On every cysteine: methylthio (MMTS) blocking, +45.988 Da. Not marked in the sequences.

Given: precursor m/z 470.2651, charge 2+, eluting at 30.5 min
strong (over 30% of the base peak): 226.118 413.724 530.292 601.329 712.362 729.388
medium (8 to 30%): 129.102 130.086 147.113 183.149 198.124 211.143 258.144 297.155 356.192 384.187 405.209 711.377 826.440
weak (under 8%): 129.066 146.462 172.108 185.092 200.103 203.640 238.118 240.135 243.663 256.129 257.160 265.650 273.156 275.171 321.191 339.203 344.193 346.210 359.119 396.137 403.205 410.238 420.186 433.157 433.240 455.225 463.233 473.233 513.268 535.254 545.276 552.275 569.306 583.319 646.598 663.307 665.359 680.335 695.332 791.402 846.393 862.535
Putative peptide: LPQAPSAQK
Certainty: firm, 99%
Not ruled out: -
Mods: none
Theoretical neutral mass: 938.5185 Da
Mass error: -3.1 ppm
Measured neutral mass: 938.516 Da
Fragment assignments: 129.102 is y1-H2O | 130.086 is y1-NH3 | 147.113 is y1 | 172.108 is int QA-CO | 183.149 is a2 | 185.092 is int PS | 198.124 is int PQ-CO | 200.103 is int QA | 211.143 is b2 | 226.118 is int PQ | 238.118 is int APS-H2O | 256.129 is int APS | 257.160 is y2-H2O | 258.144 is y2-NH3 | 265.650 is y5 2+ | 275.171 is y2 | 297.155 is int PQA | 321.191 is b3-H2O | 339.203 is b3 | 346.210 is y3 | 356.192 is y7-H2O 2+ | 384.187 is int QAPS | 405.209 is y8-NH3 2+ | 410.238 is b4 | 413.724 is y8 2+ | 433.240 is y4 | 513.268 is y5-NH3 | 530.292 is y5 | 552.275 is int PQAPSA | 583.319 is y6-H2O | 601.329 is y6 | 665.359 is b7 | 711.377 is y7-H2O | 712.362 is y7-NH3 | 729.388 is y7 | 826.440 is y8

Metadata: The analysed material came from Marchantia polymorpha. Digest: trypsin. Mass spectrometer Orbitrap Exploris 480, fragmentation HCD.